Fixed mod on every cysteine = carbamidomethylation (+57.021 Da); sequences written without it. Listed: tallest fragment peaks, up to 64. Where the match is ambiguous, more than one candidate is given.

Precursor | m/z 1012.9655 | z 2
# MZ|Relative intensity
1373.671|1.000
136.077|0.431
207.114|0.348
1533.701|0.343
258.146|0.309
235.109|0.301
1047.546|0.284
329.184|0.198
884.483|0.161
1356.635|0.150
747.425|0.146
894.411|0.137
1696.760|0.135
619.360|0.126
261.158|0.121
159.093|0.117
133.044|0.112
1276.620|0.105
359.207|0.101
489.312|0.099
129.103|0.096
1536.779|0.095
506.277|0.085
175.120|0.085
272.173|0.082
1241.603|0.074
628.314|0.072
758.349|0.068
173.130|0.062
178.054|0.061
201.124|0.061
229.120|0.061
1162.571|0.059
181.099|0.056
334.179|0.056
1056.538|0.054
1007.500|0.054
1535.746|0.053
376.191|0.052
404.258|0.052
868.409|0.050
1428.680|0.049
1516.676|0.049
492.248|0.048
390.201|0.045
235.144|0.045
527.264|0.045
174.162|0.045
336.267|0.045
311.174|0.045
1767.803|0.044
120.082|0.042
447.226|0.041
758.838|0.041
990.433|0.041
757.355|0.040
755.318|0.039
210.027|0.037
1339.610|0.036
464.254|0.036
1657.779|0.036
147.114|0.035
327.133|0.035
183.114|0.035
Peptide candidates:
* SGLAYCPNDYHQLFSPR, 0.99
Mods: only the fixed ones; Molecular formula: C90H129N25O27S; Precursor error: -2.3 ppm; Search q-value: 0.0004; Taxon: Homo sapiens
Annotated peaks: imm. F at 120.08 | imm. C(cam) at 133.04 | imm. Y at 136.08 | y1 at 175.12 | internal AY-CO at 207.11 | internal AY at 235.11 | b3 at 258.15 | y2 at 272.17 | b4-H2O at 311.17 | internal PND at 327.13 | b4 at 329.18 | y3 at 359.21 | a5 at 464.25 | b5 at 492.25 | y4 at 506.28 | y5 at 619.36 | y6 at 747.43 | internal PNDYHQ at 755.32 | y12-H2O++ at 758.35 | y12-NH3++ at 758.84 | y7 at 884.48 | y8 at 1047.55 | y9 at 1162.57 | y10 at 1276.62 | y11-NH3 at 1356.64 | y11 at 1373.67 | y12-NH3 at 1516.68 | y12 at 1533.70 | y13 at 1696.76 | y14 at 1767.80

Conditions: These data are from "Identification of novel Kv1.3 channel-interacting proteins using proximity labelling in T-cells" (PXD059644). The sample under study is from Homo sapiens. Sample conditions: strain: Jurkat clone E6-1; material: cells; medium: RPMI-1640 with 10% FBS. Proteolytic enzyme: trypsin. Instrument | Q Exactive. Charge deconvolution was applied to those fragments whose charge was readable.